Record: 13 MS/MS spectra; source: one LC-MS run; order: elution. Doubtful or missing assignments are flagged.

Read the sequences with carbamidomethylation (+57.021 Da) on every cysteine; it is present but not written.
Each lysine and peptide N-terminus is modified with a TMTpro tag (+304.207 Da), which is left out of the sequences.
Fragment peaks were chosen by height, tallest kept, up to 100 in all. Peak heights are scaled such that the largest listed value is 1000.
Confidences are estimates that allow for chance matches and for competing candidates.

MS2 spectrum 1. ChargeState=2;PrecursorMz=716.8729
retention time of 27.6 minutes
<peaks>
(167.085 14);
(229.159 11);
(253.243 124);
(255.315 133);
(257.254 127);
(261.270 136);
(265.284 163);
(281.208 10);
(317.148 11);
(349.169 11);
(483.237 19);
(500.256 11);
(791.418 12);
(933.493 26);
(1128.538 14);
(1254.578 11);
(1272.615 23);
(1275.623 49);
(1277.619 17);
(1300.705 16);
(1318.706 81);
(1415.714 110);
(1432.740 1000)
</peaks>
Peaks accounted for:
483.237,y4-NH3
500.256,y4
791.418,b5
933.493,b7
1300.705,b10
1432.740,precursor
Likeliest peptide: AASEQAAPNRN (confidence 80%)

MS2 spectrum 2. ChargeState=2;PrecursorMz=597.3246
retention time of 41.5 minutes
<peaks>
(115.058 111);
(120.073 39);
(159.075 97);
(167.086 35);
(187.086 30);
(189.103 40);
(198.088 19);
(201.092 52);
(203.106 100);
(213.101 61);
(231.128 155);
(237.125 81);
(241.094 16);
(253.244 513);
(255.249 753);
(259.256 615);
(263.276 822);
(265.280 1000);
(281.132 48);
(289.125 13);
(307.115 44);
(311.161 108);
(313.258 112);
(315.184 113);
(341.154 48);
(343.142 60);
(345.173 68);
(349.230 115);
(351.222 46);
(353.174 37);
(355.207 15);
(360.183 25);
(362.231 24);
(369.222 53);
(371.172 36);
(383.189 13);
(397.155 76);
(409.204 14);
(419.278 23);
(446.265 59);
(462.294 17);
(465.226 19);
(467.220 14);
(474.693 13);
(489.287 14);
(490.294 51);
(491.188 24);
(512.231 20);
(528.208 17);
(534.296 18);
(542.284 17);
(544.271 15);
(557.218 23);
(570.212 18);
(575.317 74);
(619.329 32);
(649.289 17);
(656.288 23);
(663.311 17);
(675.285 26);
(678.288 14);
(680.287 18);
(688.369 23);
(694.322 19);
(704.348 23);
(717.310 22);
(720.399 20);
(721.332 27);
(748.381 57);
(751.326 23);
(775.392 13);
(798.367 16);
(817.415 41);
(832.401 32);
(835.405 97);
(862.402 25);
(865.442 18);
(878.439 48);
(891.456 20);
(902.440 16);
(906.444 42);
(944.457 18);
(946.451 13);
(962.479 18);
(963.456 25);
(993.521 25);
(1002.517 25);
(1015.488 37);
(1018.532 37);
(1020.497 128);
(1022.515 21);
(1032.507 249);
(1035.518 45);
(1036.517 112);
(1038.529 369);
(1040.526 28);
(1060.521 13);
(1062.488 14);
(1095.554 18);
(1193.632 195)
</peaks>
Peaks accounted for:
362.231,b1
446.265,y4
462.294,a3
490.294,b3
575.317,y5
619.329,b4
704.348,y6
748.381,b5
775.392,y7
817.415,b6-H2O
832.401,y8
835.405,b6
906.444,b7
1193.632,precursor
Likeliest peptide: GGAEESAIR (confidence 85%)
Chemical formula: C43[13C]7H85N13[15N]2O18 | Precursor error: -2.2 ppm | Explained intensity: 9% | Cleavages seen: 7 of 8 | Residues the ladder does not order: I8-R9

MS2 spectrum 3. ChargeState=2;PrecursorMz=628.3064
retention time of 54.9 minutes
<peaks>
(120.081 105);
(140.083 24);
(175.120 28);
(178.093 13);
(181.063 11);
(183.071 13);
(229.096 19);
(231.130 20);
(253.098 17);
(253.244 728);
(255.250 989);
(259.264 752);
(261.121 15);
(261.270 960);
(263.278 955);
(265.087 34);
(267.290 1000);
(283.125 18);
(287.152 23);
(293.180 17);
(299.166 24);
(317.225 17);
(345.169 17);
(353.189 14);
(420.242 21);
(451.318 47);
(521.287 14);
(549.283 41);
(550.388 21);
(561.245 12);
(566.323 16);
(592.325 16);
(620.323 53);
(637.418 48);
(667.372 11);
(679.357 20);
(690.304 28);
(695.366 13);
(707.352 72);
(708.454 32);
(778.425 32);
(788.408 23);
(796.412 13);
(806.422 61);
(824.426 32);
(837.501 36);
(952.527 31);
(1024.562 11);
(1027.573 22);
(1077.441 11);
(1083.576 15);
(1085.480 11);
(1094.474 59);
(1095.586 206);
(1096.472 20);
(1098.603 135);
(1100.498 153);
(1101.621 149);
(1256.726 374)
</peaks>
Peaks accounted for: no assignments
Likeliest peptide: no confident match

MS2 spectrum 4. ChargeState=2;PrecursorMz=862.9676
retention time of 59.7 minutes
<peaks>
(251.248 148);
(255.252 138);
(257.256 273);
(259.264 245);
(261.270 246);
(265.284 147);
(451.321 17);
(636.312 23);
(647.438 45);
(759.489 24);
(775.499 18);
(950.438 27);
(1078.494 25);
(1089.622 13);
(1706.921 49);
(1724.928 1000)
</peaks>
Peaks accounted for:
451.321,y1
636.312,b3
647.438,y3
775.499,y4
950.438,b6
1078.494,b7
1089.622,y7
1724.928,precursor
Likeliest peptide: DTDAQDQPVK (confidence 90%)
Chemical formula: C61[13C]14H123N15[15N]4O26 | Precursor error: -1.8 ppm | Explained intensity: 48% | Cleavages seen: 4 of 9 | Residues the ladder does not order: D1-D3, A4-D6, P8-V9

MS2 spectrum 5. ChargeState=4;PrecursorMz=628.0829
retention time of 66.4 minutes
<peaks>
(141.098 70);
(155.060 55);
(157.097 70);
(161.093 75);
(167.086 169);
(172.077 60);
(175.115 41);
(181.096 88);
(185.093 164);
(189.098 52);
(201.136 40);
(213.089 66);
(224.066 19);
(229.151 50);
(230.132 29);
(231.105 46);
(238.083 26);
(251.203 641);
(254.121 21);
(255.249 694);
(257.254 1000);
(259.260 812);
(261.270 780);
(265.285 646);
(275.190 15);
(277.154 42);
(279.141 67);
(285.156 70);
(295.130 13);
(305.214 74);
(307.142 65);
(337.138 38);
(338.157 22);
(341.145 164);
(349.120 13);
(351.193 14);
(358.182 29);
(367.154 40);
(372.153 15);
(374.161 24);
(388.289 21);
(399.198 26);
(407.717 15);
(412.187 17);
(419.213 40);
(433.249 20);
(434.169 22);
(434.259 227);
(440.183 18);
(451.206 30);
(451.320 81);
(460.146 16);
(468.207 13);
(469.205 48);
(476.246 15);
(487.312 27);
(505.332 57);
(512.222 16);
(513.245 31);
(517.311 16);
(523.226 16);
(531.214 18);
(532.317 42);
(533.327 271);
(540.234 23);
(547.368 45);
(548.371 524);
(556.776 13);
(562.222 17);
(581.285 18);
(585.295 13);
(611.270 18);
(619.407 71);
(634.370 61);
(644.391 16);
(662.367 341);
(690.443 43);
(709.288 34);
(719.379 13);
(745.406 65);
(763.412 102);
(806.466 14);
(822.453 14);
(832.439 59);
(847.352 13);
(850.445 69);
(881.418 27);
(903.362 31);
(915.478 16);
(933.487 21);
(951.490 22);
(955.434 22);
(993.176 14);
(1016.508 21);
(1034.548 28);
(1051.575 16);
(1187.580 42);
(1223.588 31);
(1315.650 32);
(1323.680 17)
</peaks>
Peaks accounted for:
305.214,tag ion
341.145,internal QPD
372.153,internal DQQ
399.198,internal QQAA
434.259,b1
451.320,y1
469.205,internal QPDQ
505.332,a2
533.327,b2
548.371,y2
619.407,y3
634.370,a3
662.367,b3
690.443,y4
745.406,b4-H2O
763.412,b4
822.453,a5
832.439,b5-H2O
850.445,b5
915.478,y15-H2O^2
933.487,b6-H2O
951.490,b6
1223.588,b9
Likeliest peptide: EVETSTTNGQPDQQAAPK (confidence 99%)
Chemical formula: C93[13C]14H175N25[15N]4O39 | Precursor error: +2.9 ppm | Explained intensity: 25% | Cleavages seen: 11 of 17 | Residues the ladder does not order: T7-G9, Q10-Q14

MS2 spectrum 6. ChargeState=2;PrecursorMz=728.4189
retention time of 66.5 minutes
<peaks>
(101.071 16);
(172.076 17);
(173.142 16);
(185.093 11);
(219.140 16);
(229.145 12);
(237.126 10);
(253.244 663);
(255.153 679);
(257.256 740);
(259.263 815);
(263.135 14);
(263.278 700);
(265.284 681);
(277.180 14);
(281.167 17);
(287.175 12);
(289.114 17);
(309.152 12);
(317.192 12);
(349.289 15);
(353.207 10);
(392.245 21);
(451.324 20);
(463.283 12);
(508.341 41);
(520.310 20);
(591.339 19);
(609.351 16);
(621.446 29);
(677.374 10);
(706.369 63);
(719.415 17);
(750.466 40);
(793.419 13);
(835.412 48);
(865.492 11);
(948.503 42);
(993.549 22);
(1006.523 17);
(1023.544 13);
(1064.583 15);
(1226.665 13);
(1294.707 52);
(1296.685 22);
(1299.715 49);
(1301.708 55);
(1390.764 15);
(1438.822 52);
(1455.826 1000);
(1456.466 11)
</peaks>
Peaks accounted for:
392.245,b1
451.324,y1
463.283,b2
508.341,y2
520.310,b3
591.339,b4
706.369,b5
719.415,precursor-H2O^2
750.466,y4
835.412,b6
865.492,y5
948.503,b7
993.549,y7
1064.583,y8
1455.826,precursor
Likeliest peptide: SAGADEIGK (confidence 90%)
Chemical formula: C50[13C]14H108N12[15N]4O21 | Precursor error: +0.4 ppm | Explained intensity: 22% | Cleavages seen: 8 of 8 | Residues the ladder does not order: none

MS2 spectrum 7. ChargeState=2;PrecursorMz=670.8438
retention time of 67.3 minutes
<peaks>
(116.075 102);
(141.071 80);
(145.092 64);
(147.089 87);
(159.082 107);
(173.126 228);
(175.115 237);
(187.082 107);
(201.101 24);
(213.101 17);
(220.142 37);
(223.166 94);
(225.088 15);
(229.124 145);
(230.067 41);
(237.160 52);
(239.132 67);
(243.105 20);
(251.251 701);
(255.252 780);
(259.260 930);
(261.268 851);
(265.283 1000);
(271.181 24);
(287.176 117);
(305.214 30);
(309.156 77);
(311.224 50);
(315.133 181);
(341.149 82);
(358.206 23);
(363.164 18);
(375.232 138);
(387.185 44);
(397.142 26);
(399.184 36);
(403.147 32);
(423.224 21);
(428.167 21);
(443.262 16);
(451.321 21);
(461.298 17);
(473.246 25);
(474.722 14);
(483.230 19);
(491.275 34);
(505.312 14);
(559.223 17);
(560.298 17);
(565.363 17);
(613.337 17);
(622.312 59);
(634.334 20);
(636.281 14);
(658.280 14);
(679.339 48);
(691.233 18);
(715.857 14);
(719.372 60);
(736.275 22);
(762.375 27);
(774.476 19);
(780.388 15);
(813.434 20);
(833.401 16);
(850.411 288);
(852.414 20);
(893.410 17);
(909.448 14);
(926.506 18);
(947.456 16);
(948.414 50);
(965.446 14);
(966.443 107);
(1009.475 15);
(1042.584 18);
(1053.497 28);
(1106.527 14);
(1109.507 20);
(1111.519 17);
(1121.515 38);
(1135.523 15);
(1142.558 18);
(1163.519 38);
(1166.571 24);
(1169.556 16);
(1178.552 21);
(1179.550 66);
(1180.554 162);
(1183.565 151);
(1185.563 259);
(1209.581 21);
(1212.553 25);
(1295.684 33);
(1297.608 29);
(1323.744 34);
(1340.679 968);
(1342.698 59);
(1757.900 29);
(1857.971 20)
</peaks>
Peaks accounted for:
271.181,y2-NH3
305.214,tag ion
358.206,y3-NH3
375.232,y3
483.230,y9^2
491.275,b2
622.312,b3
679.339,b4
719.372,y7
762.375,b5-H2O
780.388,b5
833.401,b6-H2O
850.411,y8
948.414,y9-NH3
965.446,y9
966.443,b7
1053.497,b8
1166.571,b9
1340.679,precursor
Likeliest peptide: ADMGTADSLR (confidence 90%)
Chemical formula: C48[13C]7H94N14[15N]2O20S | Precursor error: +0.3 ppm | Explained intensity: 20% | Cleavages seen: 8 of 9 | Residues the ladder does not order: A6-D7

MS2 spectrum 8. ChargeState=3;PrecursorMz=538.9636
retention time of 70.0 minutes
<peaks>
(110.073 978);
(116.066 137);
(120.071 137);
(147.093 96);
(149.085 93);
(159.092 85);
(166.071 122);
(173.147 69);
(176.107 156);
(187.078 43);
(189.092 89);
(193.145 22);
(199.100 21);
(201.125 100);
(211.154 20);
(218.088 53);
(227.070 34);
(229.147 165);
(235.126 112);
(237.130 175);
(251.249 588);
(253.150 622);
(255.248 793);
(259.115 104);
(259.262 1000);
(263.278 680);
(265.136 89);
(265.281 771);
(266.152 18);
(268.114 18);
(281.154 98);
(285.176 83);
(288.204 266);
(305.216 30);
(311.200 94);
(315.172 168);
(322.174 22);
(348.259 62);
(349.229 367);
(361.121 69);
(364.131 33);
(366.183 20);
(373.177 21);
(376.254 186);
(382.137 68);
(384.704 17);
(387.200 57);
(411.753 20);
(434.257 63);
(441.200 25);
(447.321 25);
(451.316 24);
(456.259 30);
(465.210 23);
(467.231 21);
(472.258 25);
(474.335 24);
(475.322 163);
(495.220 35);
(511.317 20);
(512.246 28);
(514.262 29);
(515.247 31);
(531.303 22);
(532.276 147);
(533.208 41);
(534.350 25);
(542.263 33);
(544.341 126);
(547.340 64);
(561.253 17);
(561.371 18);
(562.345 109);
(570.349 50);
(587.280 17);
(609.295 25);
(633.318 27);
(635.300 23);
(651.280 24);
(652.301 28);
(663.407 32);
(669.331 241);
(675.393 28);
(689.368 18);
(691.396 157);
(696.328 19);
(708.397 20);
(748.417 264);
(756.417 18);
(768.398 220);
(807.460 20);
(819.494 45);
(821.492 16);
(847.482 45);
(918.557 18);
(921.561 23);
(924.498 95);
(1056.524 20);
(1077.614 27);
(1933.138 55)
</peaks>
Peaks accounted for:
110.073,immonium H
288.204,y2
305.216,tag ion
348.259,a1
376.254,b1
382.137,internal HED
384.704,y6^2
447.321,a2
475.322,b2
495.220,internal HEDL
514.262,y4-H2O
515.247,y4-NH3
532.276,y4
534.350,a3
544.341,b3-H2O
562.345,b3
652.301,y5-NH3
669.331,y5
691.396,b4
748.417,b5
768.398,y6
819.494,a6
847.482,b6
924.498,y8
Likeliest peptide: AVSEGVVHEDLR (confidence 99%)
Chemical formula: C63[13C]7H116N18[15N]2O23 | Precursor error: -0.5 ppm | Explained intensity: 29% | Cleavages seen: 9 of 11 | Source protein: Nucleolar protein 56 (Nop56, G3H451) | Residues: 66-77 | Residues the ladder does not order: E9-D10, L11-R12

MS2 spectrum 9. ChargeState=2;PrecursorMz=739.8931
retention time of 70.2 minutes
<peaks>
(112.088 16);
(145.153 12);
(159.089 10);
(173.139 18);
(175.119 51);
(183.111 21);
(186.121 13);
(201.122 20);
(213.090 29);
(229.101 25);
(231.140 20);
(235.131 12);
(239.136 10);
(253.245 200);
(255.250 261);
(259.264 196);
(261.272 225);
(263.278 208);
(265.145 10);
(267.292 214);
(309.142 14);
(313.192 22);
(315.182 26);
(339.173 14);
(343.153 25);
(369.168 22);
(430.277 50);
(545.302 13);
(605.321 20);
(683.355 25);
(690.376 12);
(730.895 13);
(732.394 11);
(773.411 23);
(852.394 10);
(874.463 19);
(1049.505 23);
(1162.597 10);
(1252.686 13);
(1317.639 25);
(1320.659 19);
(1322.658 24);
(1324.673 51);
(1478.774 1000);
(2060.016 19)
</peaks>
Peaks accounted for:
112.088,immonium R-NH3
175.119,y1
430.277,y4
545.302,y5
605.321,b3
773.411,y7
874.463,y8
1049.505,b7
1162.597,b8
1478.774,precursor
Likeliest peptide: GNETVEDIAAR (confidence 90%)
Chemical formula: C55[13C]7H104N16[15N]2O23 | Precursor error: +1.3 ppm | Explained intensity: 40% | Cleavages seen: 6 of 10 | Residues the ladder does not order: G1-E3, V5-E6

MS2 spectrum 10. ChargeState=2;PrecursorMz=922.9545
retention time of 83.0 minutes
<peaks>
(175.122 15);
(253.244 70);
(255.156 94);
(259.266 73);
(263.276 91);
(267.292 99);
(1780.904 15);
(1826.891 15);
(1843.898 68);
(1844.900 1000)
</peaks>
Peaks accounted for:
175.122,y1
1844.900,precursor
Likeliest peptide: QGYSPTTEFEEPR (confidence 60%)

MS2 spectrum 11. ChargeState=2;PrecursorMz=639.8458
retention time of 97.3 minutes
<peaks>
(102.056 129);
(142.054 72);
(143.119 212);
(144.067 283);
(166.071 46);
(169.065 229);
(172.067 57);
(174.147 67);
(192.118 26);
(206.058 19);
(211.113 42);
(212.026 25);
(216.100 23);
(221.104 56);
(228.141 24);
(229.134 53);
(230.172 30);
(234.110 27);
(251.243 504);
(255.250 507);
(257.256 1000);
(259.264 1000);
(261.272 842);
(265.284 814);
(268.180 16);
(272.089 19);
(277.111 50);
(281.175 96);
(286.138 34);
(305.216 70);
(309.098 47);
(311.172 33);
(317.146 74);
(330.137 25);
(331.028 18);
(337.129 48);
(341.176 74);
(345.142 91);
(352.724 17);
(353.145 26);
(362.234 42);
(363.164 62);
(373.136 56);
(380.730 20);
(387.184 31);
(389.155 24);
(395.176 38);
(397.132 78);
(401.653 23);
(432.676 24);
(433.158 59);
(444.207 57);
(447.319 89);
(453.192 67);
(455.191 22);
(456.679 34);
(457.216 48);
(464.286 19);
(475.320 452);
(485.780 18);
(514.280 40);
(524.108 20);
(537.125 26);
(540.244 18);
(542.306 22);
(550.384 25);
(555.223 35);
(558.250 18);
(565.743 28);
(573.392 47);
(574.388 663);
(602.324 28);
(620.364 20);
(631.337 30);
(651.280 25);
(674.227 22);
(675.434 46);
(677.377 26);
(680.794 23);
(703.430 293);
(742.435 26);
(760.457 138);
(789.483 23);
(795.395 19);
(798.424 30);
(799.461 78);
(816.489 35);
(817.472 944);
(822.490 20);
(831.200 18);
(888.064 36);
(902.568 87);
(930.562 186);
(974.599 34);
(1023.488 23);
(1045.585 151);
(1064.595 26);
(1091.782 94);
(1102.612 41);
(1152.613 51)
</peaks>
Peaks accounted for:
102.056,immonium E
216.100,y2-H2O
234.110,y2
286.138,internal VEG
305.216,tag ion
362.234,b1
444.207,y4-H2O
447.319,a2
475.320,b2
558.250,y6-H2O
574.388,b3
631.337,precursor-NH3^2
675.434,a4
703.430,b4
742.435,b5-H2O
760.457,b5
789.483,a6
799.461,b6-H2O
817.472,b6
902.568,a7
930.562,b7
1045.585,b8
Likeliest peptide: GLVEGGLDTN (confidence 99%)
Chemical formula: C48[13C]7H92N12[15N]2O20 | Precursor error: -1.4 ppm | Explained intensity: 31% | Cleavages seen: 8 of 9 | Source protein: Perilipin-4 (Plin4, A0A3L7HKZ8) | Residues: 148-157 | Residues the ladder does not order: T9-N10

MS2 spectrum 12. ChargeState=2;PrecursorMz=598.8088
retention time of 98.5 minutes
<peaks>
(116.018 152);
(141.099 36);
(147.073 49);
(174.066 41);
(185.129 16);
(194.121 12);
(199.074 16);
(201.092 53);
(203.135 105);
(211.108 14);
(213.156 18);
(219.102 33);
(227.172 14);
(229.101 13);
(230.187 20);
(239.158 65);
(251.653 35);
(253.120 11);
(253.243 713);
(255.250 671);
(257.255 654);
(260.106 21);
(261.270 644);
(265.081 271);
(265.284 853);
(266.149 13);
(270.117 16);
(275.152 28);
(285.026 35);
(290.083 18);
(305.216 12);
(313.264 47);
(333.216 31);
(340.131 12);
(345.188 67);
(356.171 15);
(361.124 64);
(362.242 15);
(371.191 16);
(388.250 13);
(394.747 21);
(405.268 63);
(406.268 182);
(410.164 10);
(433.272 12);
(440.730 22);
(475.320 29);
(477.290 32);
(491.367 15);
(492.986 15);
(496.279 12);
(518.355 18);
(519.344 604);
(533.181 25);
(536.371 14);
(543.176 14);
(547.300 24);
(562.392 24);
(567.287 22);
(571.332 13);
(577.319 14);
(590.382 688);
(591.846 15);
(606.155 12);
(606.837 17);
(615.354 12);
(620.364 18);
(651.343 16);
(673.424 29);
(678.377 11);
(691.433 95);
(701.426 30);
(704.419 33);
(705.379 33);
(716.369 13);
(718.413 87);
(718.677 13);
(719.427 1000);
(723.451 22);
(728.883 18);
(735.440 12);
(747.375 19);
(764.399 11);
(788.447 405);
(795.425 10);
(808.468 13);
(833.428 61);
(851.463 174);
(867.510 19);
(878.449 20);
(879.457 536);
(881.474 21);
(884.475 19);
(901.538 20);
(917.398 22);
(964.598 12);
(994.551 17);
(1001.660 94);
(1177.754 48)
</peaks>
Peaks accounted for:
305.216,tag ion
406.268,b1
519.344,b2
562.392,a3
590.382,b3
691.433,a4
701.426,b4-H2O
719.427,b4
851.463,a5
879.457,b5
Likeliest peptide: TIAECLAD (confidence 85%)
Chemical formula: C44[13C]7H86N10[15N]2O18S | Precursor error: -4.1 ppm | Explained intensity: 34% | Cleavages seen: 5 of 7 | Residues the ladder does not order: L6-D8

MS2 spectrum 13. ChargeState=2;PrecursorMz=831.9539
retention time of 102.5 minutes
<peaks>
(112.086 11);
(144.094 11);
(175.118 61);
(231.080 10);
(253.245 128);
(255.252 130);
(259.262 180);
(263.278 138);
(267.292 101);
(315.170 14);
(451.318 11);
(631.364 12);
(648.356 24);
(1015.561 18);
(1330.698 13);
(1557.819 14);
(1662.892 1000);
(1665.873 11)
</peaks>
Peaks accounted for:
112.086,immonium R-NH3
175.118,y1
648.356,b3
1015.561,y9
1662.892,precursor
Likeliest peptide: EVDTQLLQDAAR (confidence 60%)

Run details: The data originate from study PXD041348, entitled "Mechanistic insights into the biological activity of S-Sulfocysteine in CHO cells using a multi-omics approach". The sample under study is from Cricetulus griseus. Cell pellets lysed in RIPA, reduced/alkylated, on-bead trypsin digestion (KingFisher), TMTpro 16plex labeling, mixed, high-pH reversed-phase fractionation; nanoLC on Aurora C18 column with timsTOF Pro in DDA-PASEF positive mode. Recorded for this sample: run type: fraction series; strain: CHO-K1 GS; material: cells; extract: tryptic peptides, high pH reversed-phase fraction; fraction: fraction 1. The digestion used trypsin. The instrument used was timsTOF Pro.